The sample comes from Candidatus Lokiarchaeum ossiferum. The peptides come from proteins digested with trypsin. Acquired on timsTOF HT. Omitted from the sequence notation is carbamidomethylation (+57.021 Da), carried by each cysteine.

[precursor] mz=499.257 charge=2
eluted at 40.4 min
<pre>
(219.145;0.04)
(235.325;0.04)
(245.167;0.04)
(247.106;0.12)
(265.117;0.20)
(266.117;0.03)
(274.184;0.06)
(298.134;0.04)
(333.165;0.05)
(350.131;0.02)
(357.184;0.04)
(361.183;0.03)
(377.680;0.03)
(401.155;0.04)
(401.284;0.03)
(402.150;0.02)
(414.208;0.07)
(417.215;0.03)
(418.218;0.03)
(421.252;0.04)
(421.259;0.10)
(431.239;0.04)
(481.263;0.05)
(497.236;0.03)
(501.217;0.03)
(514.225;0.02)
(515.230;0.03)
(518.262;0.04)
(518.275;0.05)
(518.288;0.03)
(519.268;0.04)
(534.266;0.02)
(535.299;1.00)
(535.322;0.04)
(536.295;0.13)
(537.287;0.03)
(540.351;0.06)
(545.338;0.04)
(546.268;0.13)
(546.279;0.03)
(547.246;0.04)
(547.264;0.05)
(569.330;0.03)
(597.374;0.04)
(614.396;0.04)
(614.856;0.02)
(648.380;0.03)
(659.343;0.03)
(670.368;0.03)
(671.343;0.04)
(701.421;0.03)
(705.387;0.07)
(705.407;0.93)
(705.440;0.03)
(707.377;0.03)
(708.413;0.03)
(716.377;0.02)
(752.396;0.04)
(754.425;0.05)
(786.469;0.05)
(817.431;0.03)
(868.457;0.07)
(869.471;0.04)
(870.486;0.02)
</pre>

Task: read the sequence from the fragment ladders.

At charge 2+, a precursor m/z of 499.257 gives a neutral mass of 996.499 Da.

y ions in order from the C-terminus, measured from water plus a proton (19.018):
y2 274.184: +255.166 = a gap that could be R + V
y3 421.259: +147.075 = F
y4 535.299: +114.040 = N
y5 648.380: +113.081 = L/I
y6 705.407: +57.027 = G
y7 868.457: +163.050 = Y
Gap between the last y ion and the whole peptide (MH+): 129.05 = E

Together the steps give EYGLNF(255.166 Da), with each open stretch written as its mass. L = Leu or Ile.

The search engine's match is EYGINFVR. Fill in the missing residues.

- VR: calculated 255.170, observed 255.166
Calculated mass 996.503 Da; observed 996.499 Da.

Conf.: 99%
Ion assignments:
535.299: y4
705.407: y6
265.117: a2
421.259: y3
868.457: y7
274.184: y2
518.275: y4-17
361.183: int(NFV)
648.380: y5
350.131: b3